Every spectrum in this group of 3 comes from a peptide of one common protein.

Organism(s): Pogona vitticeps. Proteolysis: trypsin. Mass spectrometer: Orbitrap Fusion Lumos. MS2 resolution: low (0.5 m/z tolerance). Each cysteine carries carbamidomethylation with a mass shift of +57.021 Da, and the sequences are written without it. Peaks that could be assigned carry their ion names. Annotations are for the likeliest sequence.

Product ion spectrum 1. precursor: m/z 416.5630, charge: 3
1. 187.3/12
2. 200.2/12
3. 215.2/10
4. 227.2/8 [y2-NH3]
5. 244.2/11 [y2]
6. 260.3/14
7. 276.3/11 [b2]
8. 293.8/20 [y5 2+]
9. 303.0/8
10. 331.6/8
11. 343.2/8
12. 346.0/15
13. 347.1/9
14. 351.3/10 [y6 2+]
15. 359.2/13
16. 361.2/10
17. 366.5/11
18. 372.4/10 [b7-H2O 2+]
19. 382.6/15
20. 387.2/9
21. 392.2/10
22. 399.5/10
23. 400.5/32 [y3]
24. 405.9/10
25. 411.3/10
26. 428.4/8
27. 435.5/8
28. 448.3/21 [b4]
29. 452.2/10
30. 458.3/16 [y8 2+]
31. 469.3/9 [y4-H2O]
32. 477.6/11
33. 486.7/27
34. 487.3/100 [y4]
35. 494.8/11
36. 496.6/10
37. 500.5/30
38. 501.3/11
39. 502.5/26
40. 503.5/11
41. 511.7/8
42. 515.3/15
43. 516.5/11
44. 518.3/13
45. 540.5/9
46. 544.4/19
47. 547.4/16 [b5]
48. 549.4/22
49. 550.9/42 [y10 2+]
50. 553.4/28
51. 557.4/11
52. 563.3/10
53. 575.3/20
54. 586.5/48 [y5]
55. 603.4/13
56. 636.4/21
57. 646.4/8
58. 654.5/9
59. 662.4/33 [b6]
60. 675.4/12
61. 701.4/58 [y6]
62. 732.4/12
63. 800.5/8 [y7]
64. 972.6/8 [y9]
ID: FKGDVDVSRPK, probability 0.99

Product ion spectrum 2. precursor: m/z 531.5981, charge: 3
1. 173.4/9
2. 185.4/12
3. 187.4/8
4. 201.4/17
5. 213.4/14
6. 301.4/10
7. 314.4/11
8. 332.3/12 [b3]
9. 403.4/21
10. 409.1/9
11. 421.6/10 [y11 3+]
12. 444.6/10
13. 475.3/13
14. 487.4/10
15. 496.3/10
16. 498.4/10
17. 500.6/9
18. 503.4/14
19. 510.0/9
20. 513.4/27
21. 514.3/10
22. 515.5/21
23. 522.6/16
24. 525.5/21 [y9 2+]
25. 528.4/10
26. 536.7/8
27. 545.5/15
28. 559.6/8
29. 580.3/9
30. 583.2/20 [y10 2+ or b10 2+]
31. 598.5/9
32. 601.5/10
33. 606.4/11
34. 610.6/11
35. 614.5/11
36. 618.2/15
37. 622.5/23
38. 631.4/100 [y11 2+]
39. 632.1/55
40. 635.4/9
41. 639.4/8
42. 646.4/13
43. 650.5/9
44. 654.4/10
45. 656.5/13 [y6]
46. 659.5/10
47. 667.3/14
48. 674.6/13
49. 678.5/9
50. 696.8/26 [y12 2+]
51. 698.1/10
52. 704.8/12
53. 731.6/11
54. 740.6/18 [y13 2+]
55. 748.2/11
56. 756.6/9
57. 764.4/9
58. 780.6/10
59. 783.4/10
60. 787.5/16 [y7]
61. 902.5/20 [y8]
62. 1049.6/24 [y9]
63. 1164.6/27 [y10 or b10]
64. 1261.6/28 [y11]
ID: ISMPDFDMNLKGPK, probability 0.99

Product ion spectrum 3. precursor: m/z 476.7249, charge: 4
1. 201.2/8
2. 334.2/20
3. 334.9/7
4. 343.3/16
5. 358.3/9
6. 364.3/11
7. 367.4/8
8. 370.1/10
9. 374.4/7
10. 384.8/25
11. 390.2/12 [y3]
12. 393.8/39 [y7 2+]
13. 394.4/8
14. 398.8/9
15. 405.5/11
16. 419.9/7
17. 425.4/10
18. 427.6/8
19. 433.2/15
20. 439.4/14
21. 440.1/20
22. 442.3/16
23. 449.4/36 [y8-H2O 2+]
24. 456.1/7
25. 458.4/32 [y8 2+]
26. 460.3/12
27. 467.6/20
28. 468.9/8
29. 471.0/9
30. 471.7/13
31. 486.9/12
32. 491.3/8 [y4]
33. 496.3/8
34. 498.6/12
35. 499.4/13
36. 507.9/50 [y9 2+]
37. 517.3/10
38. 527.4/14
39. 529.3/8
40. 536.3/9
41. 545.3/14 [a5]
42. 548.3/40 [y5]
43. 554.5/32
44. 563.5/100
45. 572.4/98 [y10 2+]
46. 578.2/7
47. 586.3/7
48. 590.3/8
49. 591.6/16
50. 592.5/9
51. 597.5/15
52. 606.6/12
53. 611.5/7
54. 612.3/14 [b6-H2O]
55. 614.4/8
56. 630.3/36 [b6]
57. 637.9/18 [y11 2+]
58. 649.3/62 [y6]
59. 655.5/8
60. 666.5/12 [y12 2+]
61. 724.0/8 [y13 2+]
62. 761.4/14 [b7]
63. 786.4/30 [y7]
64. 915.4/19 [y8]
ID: LKSEDGMEVEHTGTQSR, probability 0.99

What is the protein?
Neuroblast differentiation-associated protein AHNAK (AHNAK, A0ABM5F573).